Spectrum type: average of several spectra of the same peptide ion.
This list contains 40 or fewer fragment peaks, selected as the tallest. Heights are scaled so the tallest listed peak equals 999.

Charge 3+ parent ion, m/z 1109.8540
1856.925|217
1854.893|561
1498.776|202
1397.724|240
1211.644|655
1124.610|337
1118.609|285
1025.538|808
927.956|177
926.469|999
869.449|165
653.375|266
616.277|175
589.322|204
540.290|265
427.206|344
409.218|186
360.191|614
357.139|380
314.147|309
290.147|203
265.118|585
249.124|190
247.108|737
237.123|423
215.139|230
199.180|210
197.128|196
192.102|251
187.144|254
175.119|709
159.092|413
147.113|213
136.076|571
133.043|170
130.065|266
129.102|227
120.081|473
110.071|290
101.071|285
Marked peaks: 175.119 = y1 +R, 290.147 = y2 +D, 427.206 = y3 +H, 540.290 = y4 +I, 653.375 = y5 +I, 869.449 = y7 +SE, 926.469 = y8 +G, 1025.538 = y9 +V, 1124.610 = y10 +V, 1211.644 = y11 +S, 1397.724 = y12 +W, 1498.776 = y13 +T, 1854.893 = y17, 927.956 = y17 2+, 265.118 = b2 +YT, 247.108 = b2-H2O, 360.191 = b3-H2O, 237.123 = a2, 187.144 = internal TI-CO, 197.128 = internal TI-H2O, 215.139 = internal TI, 249.124 = internal FT, 357.139 = internal PGSD, 110.071 = imm(H), 120.081 = imm(F), 133.043 = imm(C(cam)), 136.076 = imm(Y), 159.092 = imm(W)
Rank 1: YTILDN[Deamidated]GSFTSC[Carbamidomethyl]LPGSDTWSVVGSEIIHDR - 90%
Molecular formula: C145H219N37O51S
Explained intensity: 80%
Bond coverage: 14 of 29
Species: Escherichia coli
Order not fixed by the main ion series: Y1-T2, I3-L13, P14-D17, S24-E25

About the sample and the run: Species of origin: Escherichia coli. Fragmentation by HCD.